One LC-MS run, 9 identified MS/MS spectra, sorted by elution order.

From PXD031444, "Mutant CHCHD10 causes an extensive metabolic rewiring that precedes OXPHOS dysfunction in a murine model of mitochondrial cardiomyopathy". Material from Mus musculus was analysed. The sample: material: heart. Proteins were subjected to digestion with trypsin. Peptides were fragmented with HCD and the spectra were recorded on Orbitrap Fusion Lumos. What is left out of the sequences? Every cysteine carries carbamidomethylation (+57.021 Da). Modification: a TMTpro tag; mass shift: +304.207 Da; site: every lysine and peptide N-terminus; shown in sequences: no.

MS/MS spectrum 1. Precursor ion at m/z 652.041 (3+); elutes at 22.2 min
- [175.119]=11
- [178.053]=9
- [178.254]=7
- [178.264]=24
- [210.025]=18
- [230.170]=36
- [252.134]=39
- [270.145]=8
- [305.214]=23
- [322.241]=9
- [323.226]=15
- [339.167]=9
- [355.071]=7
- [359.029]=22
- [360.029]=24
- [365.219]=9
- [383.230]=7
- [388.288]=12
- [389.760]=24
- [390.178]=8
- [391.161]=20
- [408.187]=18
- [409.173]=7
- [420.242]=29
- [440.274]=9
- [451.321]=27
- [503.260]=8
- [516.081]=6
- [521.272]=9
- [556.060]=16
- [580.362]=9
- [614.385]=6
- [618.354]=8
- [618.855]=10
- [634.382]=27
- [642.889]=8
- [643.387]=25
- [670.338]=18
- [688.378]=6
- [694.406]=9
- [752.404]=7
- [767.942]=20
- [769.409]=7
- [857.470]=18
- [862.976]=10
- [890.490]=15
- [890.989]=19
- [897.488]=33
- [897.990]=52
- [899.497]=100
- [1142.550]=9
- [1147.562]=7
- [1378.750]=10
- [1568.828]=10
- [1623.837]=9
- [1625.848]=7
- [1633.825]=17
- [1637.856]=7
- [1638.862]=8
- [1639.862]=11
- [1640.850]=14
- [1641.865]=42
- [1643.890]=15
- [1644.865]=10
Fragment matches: intact tag (305.214); b1 (420.242); y1 (451.321); y2 (580.362); y3 (694.406); b8^2 (752.404); y8^2 (767.942); y4 (857.470)
Peptide: DGSTKYNEK
Confidence: 90%
Cleavages seen: 5 of 8
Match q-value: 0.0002

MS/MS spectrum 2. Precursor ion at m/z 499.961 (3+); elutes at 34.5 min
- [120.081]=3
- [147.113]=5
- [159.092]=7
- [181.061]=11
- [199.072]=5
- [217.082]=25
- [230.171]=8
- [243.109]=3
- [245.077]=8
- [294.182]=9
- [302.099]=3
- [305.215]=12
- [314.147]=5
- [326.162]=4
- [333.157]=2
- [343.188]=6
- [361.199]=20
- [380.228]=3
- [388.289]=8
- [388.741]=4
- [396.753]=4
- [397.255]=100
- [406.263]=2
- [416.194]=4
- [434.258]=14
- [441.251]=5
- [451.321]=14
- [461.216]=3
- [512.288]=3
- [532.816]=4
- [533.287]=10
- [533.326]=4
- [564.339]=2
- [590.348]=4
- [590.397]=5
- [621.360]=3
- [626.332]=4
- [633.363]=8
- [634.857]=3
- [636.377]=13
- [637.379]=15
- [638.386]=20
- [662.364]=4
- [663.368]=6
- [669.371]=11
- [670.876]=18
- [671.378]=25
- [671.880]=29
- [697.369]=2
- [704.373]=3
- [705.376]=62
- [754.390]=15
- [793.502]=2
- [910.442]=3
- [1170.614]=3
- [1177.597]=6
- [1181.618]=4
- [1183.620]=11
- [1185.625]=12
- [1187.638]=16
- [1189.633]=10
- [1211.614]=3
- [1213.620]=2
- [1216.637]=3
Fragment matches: Imm-W (159.092); intact tag (305.215); y3-17^2 (388.741); y3^2 (397.255); a1 (406.263); b1 (434.258); y1 (451.321); y6^2 (532.816); b2 (533.326); b3 (590.348); y2-17 (590.397); b4 (705.376); y3 (793.502)
Peptide: EVGDWRK
Confidence: 95%
Cleavages seen: 5 of 6
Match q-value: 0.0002

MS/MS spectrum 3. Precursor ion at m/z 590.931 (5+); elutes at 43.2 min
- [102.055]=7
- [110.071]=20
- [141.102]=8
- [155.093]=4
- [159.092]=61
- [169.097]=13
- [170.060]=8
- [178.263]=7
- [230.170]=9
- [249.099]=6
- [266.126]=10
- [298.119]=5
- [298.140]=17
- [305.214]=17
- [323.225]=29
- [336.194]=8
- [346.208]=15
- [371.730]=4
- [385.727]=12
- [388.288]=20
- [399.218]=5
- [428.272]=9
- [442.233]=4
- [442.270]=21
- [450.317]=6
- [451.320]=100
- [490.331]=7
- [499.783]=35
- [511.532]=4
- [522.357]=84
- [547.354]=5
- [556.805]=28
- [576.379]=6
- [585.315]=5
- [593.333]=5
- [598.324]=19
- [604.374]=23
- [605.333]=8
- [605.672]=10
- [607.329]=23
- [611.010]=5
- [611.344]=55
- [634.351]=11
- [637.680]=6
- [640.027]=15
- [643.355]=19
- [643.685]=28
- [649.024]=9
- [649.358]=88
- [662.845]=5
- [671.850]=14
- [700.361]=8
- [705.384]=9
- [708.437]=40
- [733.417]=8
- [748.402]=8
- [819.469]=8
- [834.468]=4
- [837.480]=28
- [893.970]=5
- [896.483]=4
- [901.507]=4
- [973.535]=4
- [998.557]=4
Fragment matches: Imm-E (102.055); Imm-H (110.071); internal PA-28 (141.102); Imm-W (159.092); internal PA (169.097); internal PAE (298.140); intact tag (305.214); b3^2 (336.194); y3-17^2 (346.208); b4^2 (385.727); internal VLDN (442.233); b1 (442.270); y1 (451.320); internal GK (490.331); b6^2 (499.783); y2 (522.357); internal KN (547.354); b7^2 (556.805); b8-18^2 (598.324); internal GKN (604.374); b8^2 (607.329); b11^3 (611.344); b12^3 (649.358); b9-18^2 (662.845); b9^2 (671.850); b10^2 (700.361); b14^3 (705.384); y3 (708.437); internal EGKN (733.417); b15^3 (748.402); y4-18 (819.469); y4 (837.480); b12^2 (973.535); b6 (998.557)
Peptide: HQTVLDNTEGKNPAEWAK
Confidence: 99%
Cleavages seen: 14 of 17
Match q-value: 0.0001

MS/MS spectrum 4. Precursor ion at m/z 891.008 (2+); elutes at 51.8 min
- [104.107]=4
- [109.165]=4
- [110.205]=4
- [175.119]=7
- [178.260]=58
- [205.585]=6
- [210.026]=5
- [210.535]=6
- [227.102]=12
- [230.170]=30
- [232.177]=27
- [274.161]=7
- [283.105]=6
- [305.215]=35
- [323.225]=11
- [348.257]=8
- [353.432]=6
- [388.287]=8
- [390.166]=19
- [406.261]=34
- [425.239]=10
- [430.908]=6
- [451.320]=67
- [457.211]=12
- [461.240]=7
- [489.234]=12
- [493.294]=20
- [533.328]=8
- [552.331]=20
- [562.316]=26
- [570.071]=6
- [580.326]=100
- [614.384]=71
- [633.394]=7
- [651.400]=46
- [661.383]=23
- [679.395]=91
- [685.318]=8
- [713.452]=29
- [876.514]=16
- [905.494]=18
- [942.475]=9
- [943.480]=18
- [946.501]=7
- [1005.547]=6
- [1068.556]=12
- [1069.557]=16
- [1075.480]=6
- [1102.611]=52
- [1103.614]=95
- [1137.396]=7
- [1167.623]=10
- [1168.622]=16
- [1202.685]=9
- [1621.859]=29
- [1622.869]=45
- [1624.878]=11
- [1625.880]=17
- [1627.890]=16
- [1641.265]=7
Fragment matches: internal PE (227.102); intact tag (305.215); internal PEY (390.166); b1 (406.261); y1 (451.320); internal VPEY (489.234); b2 (493.294); a3 (552.331); b3-18 (562.316); b3 (580.326); y2 (614.384); a4 (651.400); b4-18 (661.383); b4 (679.395); y3 (713.452); y4 (876.514); b6 (905.494); b7 (1068.556); y6 (1102.611); b8 (1167.623)
Peptide: TSSVPEYVYK
Confidence: 99%
Cleavages seen: 8 of 9
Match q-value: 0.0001
Source protein: Plakophilin-2 (Pkp2, Q9CQ73)
Protein's organism: Mus musculus

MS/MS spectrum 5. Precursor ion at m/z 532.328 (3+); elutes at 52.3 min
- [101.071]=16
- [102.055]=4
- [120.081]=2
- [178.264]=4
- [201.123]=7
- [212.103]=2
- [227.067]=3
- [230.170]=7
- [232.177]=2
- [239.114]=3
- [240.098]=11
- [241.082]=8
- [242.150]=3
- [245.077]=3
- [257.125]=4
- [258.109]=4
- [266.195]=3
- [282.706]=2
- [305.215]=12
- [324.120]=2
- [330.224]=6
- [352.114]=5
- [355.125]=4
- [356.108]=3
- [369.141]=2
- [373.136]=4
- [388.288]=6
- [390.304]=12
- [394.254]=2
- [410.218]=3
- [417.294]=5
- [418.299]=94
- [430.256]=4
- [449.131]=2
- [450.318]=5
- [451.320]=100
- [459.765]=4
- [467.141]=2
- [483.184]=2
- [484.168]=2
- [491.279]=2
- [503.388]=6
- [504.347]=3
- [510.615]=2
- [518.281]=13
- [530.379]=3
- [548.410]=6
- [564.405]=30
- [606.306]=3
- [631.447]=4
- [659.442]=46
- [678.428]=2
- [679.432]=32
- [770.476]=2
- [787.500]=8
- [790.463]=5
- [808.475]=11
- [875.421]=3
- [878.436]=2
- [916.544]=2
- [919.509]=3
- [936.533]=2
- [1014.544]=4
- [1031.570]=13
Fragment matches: Imm-Q (101.071); Imm-E (102.055); internal ED-18 (227.067); internal QE-18 (240.098); internal IQ (242.150); internal ED (245.077); internal QQ (257.125); internal QE (258.109); y2^2 (282.706); intact tag (305.215); internal QED-18 (355.125); internal QED (373.136); a1 (390.304); b1 (418.299); y1 (451.320); y5-18^2 (459.765); a2 (503.388); y2 (564.405); a3 (631.447); b3 (659.442); y3 (679.432); b4-17 (770.476); b4 (787.500); y4-18 (790.463); y4 (808.475); b5 (916.544); y5-17 (919.509); y5 (936.533); b6-17 (1014.544); b6 (1031.570)
Peptide: LIQQEDIK
Confidence: 99%
Cleavages seen: 6 of 7
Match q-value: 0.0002
Source protein: L-2-hydroxyglutarate dehydrogenase, mitochondrial (L2hgdh, Q91YP0)
Protein's organism: Mus musculus

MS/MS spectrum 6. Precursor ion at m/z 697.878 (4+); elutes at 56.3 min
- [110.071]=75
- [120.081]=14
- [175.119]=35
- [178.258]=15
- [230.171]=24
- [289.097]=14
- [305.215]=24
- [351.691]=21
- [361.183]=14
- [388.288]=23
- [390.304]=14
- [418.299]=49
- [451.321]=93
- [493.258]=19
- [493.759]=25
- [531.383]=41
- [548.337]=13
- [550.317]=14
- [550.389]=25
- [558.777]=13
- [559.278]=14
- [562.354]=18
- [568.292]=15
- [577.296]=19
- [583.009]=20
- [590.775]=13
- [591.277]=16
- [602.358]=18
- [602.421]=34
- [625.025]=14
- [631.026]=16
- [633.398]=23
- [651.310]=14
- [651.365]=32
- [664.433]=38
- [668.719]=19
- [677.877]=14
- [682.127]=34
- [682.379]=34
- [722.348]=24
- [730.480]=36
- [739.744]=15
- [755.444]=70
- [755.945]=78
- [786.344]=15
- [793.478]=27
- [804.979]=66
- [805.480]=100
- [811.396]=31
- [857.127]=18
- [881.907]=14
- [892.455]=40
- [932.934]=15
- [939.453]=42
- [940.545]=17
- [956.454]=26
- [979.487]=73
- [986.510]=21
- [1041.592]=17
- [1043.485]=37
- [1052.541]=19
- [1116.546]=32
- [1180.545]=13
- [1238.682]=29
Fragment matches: Imm-H (110.071); y1 (175.119); intact tag (305.215); a1 (390.304); b1 (418.299); y10-64^2 (558.777); y10-64^2 13C (559.278); b3 (562.354); y10^2 (590.775); y10^2 13C (591.277); y5-64 (651.310); y6-64 (722.348); b9^2 (755.444); b9^2 13C (755.945); y6 (786.344); b10^2 (804.979); b10^2 13C (805.480); y8-64 (892.455); y8 (956.454); y9-64 (979.487); y9 (1043.485); y10-64 (1116.546); y10 (1180.545)
Peptide: ISGASEKDIVHSGLAYTM[Oxidation]ER
Confidence: 90%
Cleavages seen: 8 of 19
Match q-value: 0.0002
Source protein: Glutamate dehydrogenase 1, mitochondrial (Glud1, P26443)
Protein's organism: Mus musculus
Further peaks fit a co-eluting peptide: ASSTCQLTFENVK (3+, m/z 698.38): y1 (451.321); b3 (550.317); y2 (550.389); b4 (651.365); y3 (664.433); y4 (793.478); b5 (811.396); b6 (939.453); y5 (940.545); y6 (1041.592); b7 (1052.541)

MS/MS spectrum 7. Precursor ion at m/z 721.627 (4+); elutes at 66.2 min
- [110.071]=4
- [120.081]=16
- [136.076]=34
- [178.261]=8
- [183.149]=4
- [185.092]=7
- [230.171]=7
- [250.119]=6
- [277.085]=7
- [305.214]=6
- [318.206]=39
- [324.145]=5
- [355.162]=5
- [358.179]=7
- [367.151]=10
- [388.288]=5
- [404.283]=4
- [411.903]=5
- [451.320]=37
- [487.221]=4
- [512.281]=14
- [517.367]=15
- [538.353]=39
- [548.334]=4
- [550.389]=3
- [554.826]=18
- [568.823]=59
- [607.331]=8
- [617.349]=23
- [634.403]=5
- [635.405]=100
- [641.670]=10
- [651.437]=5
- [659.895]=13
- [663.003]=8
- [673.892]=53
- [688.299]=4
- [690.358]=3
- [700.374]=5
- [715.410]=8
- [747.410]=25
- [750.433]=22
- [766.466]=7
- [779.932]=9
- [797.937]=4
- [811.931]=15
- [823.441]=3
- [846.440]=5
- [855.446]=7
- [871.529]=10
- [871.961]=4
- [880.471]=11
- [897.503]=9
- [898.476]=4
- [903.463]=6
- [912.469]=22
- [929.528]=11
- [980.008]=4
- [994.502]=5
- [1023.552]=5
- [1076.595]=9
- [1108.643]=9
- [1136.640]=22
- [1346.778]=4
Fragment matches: Imm-F (120.081); Imm-Y (136.076); internal PS (185.092); internal M[Oxidation]E (277.085); intact tag (305.214); y3^2 (318.206); internal PIM[Oxidation] (358.179); y1 (451.320); internal PIM[Oxidation]E (487.221); b6^2 (512.281); y2 (538.353); b7^2 (568.823); b8^2 (617.349); y3 (635.405); b9^2 (673.892); internal PIM[Oxidation]ESN (688.299); b10^2 (747.410); y4 (750.433); b11^2 (811.931); b12-18^2 (846.440); b12^2 (855.446); y5-17 (880.471); y5 (897.503); b13-18^2 (903.463); b13^2 (912.469); b6 (1023.552); a7 (1108.643); b7 (1136.640); b9 (1346.778)
Peptide: YREVNGLPIM[Oxidation]ESNYFDPSK
Confidence: 99%
Cleavages seen: 13 of 18
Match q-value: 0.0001
Source protein: NADH dehydrogenase [ubiquinone] 1 beta subcomplex subunit 11, mitochondrial (Ndufb11, O09111)
Protein's organism: Mus musculus

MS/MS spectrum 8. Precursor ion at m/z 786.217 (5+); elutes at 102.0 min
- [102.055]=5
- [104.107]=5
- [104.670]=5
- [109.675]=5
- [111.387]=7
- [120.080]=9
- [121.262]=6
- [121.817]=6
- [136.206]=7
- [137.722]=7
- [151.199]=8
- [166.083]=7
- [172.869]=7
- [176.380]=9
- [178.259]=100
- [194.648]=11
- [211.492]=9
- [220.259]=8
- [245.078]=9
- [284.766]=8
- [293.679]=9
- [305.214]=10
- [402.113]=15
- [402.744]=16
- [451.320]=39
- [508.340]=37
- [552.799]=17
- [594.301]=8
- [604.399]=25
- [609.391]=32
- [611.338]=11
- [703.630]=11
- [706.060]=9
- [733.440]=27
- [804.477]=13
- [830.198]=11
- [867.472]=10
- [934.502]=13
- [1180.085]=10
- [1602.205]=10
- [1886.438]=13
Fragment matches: Imm-E (102.055); intact tag (305.214); y1 (451.320); y2 (508.340); b3 (604.399); y3 (609.391); b4 (733.440); b5 (804.477); y5 (867.472)
Peptide: SLVEASSSGVSVLSLCEKGDAMIMEETGK
Confidence: 90%
Cleavages seen: 7 of 28
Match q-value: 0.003
Source protein: Proliferation-associated protein 2G4 (Pa2g4, P50580)
Protein's organism: Mus musculus

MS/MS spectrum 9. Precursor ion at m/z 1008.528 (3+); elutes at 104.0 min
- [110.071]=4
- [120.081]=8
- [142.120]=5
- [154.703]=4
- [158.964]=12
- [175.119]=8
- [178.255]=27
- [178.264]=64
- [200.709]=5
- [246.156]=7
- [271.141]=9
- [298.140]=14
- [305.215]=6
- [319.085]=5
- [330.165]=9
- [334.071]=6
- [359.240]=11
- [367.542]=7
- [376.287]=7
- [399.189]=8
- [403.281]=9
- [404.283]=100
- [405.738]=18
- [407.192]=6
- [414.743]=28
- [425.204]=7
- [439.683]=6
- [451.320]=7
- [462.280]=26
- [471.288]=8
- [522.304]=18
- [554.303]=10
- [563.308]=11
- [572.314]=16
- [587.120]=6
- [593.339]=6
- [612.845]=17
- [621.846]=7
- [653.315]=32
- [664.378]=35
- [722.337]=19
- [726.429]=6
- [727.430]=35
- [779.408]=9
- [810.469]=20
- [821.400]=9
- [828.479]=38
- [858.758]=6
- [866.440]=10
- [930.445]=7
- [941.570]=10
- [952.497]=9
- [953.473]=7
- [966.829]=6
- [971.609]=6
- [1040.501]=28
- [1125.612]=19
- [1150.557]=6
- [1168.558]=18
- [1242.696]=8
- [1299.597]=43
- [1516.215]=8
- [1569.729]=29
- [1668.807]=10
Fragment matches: y1 (175.119); y2 (246.156); internal VGN (271.141); intact tag (305.215); internal TID (330.165); y3 (359.240); a1 (376.287); b1 (404.283); y8-17^2 (425.204); y4 (522.304); y5 (593.339); internal PPETID (653.315); y6 (664.378); b4 (727.430); y7 (779.408); b5-18 (810.469); b5 (828.479); y8 (866.440); b6 (941.570); y9 (953.473); y10 (1040.501); b8-18 (1125.612); y11-18 (1150.557); y11 (1168.558); b9 (1242.696); y12 (1299.597); y15 (1569.729); y16 (1668.807)
Peptide: VPPETIDSVIVGNVMQSSSDAAYLAR
Confidence: 99%
Cleavages seen: 19 of 25
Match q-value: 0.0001
Source protein: 3-ketoacyl-CoA thiolase, mitochondrial (Acaa2, Q8BWT1)
Protein's organism: Mus musculus